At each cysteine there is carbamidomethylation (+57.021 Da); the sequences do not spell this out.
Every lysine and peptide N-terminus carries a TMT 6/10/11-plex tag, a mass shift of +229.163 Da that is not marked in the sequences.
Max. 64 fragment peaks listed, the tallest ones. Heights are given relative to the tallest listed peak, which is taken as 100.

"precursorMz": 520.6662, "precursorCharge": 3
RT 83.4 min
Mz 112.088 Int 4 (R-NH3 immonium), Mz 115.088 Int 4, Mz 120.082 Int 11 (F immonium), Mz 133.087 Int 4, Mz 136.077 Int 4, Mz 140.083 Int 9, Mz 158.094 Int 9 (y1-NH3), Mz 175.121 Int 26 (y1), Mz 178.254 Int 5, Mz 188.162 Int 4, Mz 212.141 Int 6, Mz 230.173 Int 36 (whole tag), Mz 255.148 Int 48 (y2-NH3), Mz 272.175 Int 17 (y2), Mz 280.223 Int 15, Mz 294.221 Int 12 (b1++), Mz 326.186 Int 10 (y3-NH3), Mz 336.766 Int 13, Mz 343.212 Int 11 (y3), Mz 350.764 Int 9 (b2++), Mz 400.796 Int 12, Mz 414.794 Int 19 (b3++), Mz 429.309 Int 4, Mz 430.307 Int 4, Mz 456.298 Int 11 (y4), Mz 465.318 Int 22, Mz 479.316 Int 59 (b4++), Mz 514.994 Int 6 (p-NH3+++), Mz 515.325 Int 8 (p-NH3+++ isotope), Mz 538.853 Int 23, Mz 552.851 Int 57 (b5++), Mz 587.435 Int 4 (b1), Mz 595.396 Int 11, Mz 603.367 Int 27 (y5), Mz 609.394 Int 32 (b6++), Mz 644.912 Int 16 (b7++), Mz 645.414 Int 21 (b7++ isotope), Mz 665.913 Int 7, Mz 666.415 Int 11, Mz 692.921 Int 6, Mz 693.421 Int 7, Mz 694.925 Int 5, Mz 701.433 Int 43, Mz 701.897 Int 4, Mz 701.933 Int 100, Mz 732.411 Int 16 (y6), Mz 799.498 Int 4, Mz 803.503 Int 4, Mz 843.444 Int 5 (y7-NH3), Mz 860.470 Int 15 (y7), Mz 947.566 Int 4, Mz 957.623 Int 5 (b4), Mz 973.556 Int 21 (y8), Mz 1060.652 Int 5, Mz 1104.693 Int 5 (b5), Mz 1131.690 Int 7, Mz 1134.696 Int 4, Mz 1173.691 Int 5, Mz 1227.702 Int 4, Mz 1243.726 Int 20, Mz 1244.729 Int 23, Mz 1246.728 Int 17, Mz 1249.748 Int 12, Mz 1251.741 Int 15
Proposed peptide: KLQEFLAPR - secure, 99%
Modified residues: only the fixed ones
Calculated mass: 1558.9601 Da
Precursor error: +10.7 ppm
Intensity explained: 54%
From protein: Histidine--tRNA ligase (hisS, B8FQR7)
Protein positions: 178-186
Species: Desulfitobacterium hafniense

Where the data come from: Sample species: Desulfitobacterium hafniense DCB-2. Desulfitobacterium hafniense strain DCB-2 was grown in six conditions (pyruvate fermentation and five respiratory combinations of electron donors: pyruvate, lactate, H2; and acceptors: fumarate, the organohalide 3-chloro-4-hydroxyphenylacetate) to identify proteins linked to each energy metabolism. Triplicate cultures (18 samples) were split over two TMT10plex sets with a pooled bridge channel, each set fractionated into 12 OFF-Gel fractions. Sample details: strain: DCB-2; material: cells; extract: OFF-Gel peptide fraction; fraction: 12. Digestion: trypsin. Fragmentation: HCD; instrument: Orbitrap Fusion Lumos.